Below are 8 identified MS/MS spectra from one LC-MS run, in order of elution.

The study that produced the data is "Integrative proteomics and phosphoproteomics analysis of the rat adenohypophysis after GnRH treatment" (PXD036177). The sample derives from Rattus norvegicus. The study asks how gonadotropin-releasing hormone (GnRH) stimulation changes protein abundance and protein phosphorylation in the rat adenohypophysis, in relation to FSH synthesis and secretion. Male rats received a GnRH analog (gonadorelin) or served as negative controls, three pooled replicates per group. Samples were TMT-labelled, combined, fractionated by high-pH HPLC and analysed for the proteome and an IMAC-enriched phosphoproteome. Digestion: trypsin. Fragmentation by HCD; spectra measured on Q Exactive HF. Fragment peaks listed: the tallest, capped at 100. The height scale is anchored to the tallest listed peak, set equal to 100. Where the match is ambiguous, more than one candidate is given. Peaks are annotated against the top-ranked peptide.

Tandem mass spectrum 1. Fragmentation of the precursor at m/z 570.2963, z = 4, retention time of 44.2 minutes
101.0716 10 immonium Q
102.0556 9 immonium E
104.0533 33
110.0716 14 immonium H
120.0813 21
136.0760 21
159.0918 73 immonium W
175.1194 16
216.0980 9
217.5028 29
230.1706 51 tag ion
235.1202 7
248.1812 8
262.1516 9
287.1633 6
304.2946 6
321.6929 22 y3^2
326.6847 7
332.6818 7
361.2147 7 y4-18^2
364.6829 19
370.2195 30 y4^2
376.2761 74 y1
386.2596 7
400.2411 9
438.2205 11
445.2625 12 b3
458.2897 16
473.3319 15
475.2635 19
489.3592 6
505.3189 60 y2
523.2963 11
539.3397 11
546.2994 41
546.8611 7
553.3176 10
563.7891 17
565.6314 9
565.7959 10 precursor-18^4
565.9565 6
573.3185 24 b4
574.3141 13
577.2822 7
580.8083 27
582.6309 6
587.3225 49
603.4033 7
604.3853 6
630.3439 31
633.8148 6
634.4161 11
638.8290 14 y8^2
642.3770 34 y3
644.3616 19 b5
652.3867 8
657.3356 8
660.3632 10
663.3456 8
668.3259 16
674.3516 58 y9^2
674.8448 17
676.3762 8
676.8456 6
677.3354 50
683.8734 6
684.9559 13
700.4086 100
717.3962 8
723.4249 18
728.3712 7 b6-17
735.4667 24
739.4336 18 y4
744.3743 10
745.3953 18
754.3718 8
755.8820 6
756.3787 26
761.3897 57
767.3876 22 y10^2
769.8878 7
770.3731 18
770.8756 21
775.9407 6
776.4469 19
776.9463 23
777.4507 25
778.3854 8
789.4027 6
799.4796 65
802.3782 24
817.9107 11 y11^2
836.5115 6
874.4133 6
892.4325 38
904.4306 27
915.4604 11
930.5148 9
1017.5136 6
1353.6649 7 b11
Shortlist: {"(+229.16)-SGAQATWAELSWPHEK(+229.16) with a sodium ion in place of a proton (+21.982 Da) (unlocalised)": "good, 90%"}

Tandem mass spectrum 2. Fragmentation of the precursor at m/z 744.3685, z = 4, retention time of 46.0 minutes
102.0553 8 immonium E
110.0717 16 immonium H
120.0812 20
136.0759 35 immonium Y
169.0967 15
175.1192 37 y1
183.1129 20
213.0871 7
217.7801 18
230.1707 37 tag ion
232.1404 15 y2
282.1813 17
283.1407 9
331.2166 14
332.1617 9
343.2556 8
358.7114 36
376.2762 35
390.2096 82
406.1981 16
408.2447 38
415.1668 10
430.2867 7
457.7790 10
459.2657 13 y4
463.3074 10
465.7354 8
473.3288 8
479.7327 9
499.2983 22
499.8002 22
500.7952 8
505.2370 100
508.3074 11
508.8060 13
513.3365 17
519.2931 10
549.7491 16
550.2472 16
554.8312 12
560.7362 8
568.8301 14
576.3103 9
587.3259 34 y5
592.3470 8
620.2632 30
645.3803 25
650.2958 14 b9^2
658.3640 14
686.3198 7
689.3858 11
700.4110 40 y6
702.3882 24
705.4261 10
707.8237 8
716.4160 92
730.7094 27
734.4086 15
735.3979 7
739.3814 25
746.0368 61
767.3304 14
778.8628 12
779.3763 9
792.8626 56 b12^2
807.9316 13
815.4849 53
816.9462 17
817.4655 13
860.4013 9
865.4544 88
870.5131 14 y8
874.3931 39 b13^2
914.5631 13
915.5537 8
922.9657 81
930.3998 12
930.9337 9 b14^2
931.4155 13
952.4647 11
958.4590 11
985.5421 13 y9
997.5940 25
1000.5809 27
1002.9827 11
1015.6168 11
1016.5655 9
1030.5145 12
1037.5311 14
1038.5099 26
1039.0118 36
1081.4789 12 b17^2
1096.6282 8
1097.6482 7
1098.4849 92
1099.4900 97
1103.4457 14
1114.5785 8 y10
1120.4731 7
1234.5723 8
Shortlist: {"(+229.16)-VVNDDC(+57.02)THEADVYIEN(+0.98)GIIQQVGR": "firm, 99%"}
Intensity explained: 18%

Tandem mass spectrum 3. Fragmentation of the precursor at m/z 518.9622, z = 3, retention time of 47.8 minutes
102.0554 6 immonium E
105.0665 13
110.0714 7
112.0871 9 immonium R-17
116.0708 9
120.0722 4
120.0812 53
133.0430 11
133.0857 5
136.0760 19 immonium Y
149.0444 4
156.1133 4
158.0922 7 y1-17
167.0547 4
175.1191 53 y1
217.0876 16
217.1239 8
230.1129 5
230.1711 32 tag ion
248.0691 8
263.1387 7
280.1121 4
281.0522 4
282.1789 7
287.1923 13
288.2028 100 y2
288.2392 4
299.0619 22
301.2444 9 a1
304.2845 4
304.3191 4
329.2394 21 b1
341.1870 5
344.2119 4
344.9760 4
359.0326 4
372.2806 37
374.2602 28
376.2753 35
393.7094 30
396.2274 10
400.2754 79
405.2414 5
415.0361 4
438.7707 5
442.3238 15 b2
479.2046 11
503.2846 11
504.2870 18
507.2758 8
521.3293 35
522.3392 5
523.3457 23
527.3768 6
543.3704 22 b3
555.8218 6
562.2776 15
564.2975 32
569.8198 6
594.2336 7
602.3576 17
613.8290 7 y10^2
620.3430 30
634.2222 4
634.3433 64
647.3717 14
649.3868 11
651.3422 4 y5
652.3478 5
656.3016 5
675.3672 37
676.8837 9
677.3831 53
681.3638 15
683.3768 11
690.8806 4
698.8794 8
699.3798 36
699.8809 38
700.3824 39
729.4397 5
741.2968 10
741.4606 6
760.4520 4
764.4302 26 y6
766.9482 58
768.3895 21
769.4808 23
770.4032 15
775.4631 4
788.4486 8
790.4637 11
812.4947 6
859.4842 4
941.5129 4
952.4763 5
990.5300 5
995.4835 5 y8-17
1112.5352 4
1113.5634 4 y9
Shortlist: {"(+229.16)-VLTPELYAELR + a sodium ion in place of a proton (+21.982 Da) (site open)": "good, 90%"}

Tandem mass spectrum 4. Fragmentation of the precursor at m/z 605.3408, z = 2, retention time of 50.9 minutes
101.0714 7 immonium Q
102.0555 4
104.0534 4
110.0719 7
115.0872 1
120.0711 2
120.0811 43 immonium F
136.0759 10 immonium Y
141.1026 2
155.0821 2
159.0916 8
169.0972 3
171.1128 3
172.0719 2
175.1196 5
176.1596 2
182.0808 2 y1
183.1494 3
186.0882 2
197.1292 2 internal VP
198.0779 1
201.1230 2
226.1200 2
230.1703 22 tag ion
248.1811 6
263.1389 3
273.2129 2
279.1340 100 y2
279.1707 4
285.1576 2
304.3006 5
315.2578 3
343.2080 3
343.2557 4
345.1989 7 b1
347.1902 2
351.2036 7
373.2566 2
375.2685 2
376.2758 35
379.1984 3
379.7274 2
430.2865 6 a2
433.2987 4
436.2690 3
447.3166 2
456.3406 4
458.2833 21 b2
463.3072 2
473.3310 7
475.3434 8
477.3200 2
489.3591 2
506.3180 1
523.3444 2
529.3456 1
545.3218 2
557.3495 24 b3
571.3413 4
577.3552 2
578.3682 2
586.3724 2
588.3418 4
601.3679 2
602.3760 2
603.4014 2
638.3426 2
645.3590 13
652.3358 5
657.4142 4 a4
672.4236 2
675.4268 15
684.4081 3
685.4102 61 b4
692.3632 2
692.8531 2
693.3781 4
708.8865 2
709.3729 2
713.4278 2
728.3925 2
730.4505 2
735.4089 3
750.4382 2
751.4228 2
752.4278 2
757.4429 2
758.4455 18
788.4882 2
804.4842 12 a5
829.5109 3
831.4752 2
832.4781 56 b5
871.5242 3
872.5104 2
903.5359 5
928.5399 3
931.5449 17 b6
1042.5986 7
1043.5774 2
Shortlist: {"(+229.16)-DIVQFVPY": "firm, 98%"}
Intensity explained: 56%

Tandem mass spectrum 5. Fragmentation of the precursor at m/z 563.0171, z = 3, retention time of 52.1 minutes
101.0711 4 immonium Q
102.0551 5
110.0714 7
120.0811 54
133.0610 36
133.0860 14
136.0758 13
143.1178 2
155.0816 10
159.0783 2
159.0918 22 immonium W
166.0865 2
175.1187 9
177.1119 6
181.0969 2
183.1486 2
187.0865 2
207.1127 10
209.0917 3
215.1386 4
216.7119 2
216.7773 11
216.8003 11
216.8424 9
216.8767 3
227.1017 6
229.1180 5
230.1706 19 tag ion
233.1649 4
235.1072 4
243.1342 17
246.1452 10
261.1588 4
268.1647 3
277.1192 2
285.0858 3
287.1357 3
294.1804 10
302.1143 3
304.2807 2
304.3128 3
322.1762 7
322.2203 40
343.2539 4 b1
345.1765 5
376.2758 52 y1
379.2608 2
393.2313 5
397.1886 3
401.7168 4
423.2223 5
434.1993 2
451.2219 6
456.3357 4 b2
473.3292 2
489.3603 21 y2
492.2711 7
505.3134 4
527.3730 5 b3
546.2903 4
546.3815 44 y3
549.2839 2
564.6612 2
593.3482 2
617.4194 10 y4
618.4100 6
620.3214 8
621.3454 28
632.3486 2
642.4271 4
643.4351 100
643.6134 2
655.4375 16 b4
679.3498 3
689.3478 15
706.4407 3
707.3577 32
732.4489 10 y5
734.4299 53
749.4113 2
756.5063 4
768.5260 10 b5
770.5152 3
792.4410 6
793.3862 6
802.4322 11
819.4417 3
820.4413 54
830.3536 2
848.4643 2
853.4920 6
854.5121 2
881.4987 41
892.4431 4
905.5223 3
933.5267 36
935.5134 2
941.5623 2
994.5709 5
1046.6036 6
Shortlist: {"(+229.16)-IIAQLWDAGIK(+229.16) selected as M+1": "firm, 99%"}
Intensity explained: 21%

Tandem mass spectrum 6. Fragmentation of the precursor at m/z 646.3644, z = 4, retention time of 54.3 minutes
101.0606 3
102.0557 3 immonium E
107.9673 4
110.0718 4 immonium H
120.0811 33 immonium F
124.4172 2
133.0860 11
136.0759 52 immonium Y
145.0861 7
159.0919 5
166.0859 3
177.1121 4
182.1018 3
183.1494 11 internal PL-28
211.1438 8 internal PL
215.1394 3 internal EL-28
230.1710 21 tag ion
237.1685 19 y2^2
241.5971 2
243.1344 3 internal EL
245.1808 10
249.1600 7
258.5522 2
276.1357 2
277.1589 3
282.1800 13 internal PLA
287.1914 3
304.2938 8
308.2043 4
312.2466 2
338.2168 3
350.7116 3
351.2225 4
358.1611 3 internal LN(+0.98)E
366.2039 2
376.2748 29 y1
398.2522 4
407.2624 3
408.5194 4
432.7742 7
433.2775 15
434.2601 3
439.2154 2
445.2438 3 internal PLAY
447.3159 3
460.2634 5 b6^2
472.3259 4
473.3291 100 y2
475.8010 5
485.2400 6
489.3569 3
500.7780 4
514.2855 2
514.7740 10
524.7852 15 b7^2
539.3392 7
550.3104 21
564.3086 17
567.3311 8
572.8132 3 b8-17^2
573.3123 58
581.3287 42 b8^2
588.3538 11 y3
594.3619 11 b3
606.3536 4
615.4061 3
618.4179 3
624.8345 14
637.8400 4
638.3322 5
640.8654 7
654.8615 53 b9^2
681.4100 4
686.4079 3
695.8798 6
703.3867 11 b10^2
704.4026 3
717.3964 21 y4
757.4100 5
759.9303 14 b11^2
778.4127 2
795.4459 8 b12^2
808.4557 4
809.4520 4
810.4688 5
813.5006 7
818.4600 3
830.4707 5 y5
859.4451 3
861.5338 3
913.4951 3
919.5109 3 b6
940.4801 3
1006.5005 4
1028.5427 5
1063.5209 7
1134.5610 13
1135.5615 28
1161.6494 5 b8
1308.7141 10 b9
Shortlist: {"(+229.16)-NLHPLN(+0.98)ELFPLAYIEDPK(+229.16)": "good, 85%", "(+229.16)-N(+0.98)LHPLNELFPLAYIEDPK(+229.16)": "speculative, 10%"}
Positional isomers that this scan does not fully resolve.
Intensity explained: 54%

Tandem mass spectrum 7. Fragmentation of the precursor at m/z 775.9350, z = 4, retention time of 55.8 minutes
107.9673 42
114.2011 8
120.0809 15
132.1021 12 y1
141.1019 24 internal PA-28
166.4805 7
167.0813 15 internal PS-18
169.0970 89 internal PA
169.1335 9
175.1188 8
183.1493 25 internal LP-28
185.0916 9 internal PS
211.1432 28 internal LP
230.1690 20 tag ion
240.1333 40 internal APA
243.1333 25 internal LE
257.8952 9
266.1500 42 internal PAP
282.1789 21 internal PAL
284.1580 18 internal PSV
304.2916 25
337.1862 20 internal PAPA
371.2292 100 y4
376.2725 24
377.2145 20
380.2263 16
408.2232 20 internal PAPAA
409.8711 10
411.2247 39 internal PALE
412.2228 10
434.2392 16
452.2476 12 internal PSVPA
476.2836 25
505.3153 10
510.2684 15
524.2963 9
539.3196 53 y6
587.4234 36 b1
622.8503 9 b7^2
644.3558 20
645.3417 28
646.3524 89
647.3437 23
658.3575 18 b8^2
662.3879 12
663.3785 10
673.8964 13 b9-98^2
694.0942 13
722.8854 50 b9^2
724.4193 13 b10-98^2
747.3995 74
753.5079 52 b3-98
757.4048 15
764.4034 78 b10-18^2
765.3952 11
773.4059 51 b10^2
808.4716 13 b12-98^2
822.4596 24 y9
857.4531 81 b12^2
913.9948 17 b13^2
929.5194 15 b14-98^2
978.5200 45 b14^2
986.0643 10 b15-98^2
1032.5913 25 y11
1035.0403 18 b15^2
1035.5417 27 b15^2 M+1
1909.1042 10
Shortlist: {"(+229.16)-K(+229.16)PS(+79.97)PPQAAETPALELPLPSVPAPAAL": "good, 95%"}
Intensity explained: 67%

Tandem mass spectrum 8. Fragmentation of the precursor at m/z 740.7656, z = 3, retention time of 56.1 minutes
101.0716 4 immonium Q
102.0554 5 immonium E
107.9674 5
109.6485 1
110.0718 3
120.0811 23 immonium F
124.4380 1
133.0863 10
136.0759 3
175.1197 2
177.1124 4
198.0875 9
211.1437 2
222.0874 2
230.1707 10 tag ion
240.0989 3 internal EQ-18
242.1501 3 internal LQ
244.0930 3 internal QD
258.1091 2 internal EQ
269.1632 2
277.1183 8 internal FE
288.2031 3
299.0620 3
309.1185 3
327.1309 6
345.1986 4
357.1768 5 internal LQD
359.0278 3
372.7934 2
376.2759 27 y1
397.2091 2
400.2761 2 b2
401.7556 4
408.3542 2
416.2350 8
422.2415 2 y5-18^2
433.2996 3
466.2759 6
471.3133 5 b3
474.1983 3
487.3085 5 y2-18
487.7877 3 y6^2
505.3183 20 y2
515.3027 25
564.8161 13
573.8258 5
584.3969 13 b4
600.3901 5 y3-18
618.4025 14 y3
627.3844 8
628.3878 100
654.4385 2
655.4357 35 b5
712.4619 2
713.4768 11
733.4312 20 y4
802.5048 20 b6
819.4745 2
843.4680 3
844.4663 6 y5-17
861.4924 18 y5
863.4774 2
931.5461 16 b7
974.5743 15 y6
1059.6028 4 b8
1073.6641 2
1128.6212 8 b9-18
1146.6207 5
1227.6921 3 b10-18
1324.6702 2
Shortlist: {"(+229.16)-VAALAFEQSVLQDLEK(+229.16) selected as M+1": "firm, 99%"}
Intensity explained: 53%